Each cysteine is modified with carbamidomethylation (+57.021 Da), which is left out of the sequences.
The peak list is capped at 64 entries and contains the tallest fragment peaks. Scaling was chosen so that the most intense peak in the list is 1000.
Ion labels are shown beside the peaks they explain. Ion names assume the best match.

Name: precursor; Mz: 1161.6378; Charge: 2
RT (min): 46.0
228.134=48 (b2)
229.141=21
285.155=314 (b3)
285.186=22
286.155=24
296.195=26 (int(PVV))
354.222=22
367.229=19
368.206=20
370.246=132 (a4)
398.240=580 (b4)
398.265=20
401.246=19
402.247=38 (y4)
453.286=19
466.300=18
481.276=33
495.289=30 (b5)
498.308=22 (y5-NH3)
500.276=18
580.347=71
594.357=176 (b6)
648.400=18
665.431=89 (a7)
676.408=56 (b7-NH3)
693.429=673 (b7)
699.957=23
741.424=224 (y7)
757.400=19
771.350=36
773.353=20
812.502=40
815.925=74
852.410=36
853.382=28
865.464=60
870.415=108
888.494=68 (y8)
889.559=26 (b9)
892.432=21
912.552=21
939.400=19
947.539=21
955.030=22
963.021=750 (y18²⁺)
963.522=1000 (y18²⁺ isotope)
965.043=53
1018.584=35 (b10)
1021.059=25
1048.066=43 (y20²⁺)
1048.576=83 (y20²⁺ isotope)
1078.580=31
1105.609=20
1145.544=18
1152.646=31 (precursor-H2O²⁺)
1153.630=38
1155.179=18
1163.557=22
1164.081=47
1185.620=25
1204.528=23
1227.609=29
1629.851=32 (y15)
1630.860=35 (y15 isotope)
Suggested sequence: NLGIPVVPVEDITSFPEILGGR
Estimated probability: 99%
Also possible: none
Chemical formula: C106H172N26O32; Precursor mass error: -0.9 ppm; Backbone bonds with an ion: 11 of 21; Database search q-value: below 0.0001; Protein: Bifunctional purine biosynthesis protein PurH (purH, A0AAC9CYR3); Residues: 55-76; Precursor neutral mass: 2321.261 Da; Stretches of unproven order: N1-L2, P8-V9, D11-S14, P16-I18, L19-R22

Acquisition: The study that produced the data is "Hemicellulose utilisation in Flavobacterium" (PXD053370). Sample: Flavobacterium sp. F52. Sample details: material: whole cells; medium: minimal A medium with glucose. Cleaved with trypsin. For these measurements the instrument was Orbitrap Fusion.